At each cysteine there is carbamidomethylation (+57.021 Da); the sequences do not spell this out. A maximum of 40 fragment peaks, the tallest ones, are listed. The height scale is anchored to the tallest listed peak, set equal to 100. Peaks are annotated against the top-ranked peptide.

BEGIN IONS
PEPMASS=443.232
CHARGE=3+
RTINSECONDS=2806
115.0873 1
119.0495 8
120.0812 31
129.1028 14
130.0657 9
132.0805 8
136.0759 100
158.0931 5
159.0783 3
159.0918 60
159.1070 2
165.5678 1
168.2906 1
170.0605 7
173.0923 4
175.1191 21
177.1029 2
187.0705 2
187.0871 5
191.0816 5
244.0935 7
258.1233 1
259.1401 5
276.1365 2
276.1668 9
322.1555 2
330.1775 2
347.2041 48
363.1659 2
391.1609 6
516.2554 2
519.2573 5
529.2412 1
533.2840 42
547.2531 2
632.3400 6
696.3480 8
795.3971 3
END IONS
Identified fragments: 175.1191: y1+ +R | 276.1668: y2+ +T | 347.2041: y3+ +A | 533.2840: y4+ +W | 696.3480: y5+ +Y | 632.3400: b6+ | 795.3971: b7+ +Y | 158.0931: y1-NH3+ | 259.1401: y2-NH3+ | 330.1775: y3-NH3+ | 516.2554: y4-NH3+ | 159.0783: int. DA-CO | 173.0923: int. AT | 187.0705: int. DA | 244.0935: int. DAG | 258.1233: int. WA | 276.1365: int. AGF | 391.1609: int. DAGF | 120.0812: immonium F | 136.0759: immonium Y | 159.0918: immonium W
Sequence: IKDAGFYWATR - 0.98
Molecular formula: C63H90N16O16; Monoisotopic mass: 1326.6721 Da; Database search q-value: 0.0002; Measured neutral mass: 1326.674 Da; Residues the ladder does not order: I1-F6

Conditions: Sample organism: Microbacterium sp. Conditions of this sample: strain: HG3. Proteolysis: trypsin. MS used: Q Exactive HF.